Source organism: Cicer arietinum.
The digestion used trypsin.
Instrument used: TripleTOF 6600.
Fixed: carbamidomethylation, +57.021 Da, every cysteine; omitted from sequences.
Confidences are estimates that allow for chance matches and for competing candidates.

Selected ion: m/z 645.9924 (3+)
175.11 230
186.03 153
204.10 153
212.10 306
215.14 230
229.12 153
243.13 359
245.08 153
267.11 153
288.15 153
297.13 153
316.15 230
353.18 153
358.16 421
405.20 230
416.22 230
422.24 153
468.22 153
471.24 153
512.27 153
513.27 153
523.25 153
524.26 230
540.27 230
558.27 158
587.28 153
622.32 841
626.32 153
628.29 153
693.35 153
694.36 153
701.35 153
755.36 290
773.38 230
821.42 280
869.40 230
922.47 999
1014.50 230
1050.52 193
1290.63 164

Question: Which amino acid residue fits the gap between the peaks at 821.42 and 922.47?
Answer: Gap: 101.05 | Match: threonine (T) | Residue mass: 101.05

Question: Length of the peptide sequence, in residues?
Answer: Its length is 17 residues.

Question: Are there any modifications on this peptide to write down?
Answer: Negative.

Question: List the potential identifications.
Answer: IEDLSSQLQTQAAEQFK
Confidence: secure, 99%

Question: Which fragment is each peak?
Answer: a2 215.14, int DL 229.12, b2 243.13, b3 358.16, int LSSQ 416.22, y3 422.24, b4 471.24, b5-18 540.27, b5 558.27, y5 622.32, y6 693.35, b7-18 755.36, b7 773.38, y7 821.42, y8 922.47, b9 1014.50, y9 1050.52

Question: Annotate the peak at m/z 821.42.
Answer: The m/z 821.42 peak is y7, meaning the last 7 residues (QAAEQFK), charge 1+.

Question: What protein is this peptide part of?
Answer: Nascent polypeptide-associated complex subunit alpha-like protein 1 (LOC101499238, A0A1S2XRB1), residues 120 to 136.